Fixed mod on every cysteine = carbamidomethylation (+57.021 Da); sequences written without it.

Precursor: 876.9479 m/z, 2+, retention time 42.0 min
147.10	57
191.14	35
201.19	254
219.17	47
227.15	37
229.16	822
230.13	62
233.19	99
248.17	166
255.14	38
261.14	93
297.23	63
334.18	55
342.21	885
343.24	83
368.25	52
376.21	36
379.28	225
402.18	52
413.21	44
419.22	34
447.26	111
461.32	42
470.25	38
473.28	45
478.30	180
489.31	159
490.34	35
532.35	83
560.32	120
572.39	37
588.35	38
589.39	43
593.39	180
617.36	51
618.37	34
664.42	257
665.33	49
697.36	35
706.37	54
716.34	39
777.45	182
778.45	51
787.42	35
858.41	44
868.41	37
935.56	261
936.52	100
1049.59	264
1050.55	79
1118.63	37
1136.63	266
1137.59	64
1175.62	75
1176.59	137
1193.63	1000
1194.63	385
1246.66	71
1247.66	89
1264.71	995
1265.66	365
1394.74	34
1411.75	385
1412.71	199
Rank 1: DLLFAGSNGTIADVMTK, probability 99%
Elemental formula: C76H125N19O26S; Calculated monoisotopic mass: 1751.8764 Da; Cleavages seen: 14 of 16; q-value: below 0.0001; Protein match: Inosine-5'-monophosphate dehydrogenase (guaB, A9A5Y7); Location: 137-153; Species: Nitrosopumilus maritimus; Measured neutral mass: 1751.881 Da; Stretches of unproven order: D1-L2, G9-T10
Peaks accounted for:
y1	147.10
y2	248.17
y3	379.28
y4	478.30
y5	593.39
y6	664.42
y7	777.45
y9	935.56
y10	1049.59
y11	1136.63
y12	1193.63
y13	1264.71
y14	1411.75
y14(2+)	706.37
b2	229.16
b3	342.21
b4	489.31
b5	560.32
b6	617.36
y11-H2O	1118.63
y12-H2O	1175.62
y12-NH3	1176.59
y12-H2O(2+)	588.35
y13-H2O	1246.66
y14-NH3	1394.74
y14-H2O(2+)	697.36
b9-NH3	858.41
a2	201.19
a5	532.35
a6	589.39
y13-NH3 or a13	1247.66
b4 13C	490.34
y6 13C	665.33
y7 13C	778.45
y9 13C	936.52
y10 13C	1050.55
y11 13C	1137.59
y12 13C	1194.63
y13 13C	1265.66
y14 13C	1412.71

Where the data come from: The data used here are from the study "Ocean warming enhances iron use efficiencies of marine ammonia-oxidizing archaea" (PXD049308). Biological source: Nitrosopumilus maritimus SCM1. Conditions of this sample: strain: SCM1; material: whole cells; medium: trace metal clean medium with 1 mM ammonia. Protease for the digest: trypsin. The measurements were made on Orbitrap Fusion. Fragment masses are of low resolution, good to about 0.5 m/z.